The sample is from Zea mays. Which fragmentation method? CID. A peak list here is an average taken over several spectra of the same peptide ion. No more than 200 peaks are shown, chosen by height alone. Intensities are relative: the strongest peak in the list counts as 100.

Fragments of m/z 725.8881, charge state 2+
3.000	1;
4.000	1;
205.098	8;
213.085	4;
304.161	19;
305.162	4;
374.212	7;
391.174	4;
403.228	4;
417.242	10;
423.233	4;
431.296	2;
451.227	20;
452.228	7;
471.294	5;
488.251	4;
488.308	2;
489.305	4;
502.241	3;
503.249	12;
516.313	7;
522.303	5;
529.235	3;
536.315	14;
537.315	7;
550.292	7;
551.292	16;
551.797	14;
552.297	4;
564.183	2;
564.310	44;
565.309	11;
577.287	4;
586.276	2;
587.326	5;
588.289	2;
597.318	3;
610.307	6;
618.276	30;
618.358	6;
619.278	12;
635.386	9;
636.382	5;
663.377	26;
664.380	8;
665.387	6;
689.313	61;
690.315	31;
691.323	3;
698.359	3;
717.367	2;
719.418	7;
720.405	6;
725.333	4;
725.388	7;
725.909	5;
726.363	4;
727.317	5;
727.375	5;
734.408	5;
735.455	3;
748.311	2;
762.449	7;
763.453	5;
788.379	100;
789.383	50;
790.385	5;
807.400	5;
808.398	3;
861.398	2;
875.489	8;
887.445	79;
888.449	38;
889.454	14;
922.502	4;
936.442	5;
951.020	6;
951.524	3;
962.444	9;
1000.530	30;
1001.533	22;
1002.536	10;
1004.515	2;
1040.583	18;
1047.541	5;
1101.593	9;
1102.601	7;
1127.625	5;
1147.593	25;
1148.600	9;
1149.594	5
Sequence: GFVFLVVADEAAGR
Conf.: 99%
Formula: C67H103N17O19; Theoretical neutral mass: 1449.7616 Da; Matched intensity: 73%; Backbone bonds with an ion: 9 of 13; Order not fixed by the main ion series: G1-F2, A11-R14
Ions assigned:
b2 205.10
b3 304.16
b3 M+1 305.16
y4 374.21
a4 423.23
b4 451.23
b4 M+1 452.23
y5 503.25
a5 536.32
a5 M+1 537.32
b5 564.31
b5 M+1 565.31
y6 618.28
y6 M+1 619.28
a6 635.39
a6 M+1 636.38
b6 663.38
b6 M+1 664.38
b6 M+2 665.39
y7 689.31
y7 M+1 690.32
y7 M+2 691.32
precursor-17^2 717.37
b7 762.45
b7 M+1 763.45
y8 788.38
y8 M+1 789.38
y8 M+2 790.39
y9 887.45
y9 M+1 888.45
y9 M+2 889.45
y10 1000.53
y10 M+1 1001.53
y10 M+2 1002.54
y11 1147.59
y11 M+1 1148.60
y11 M+2 1149.59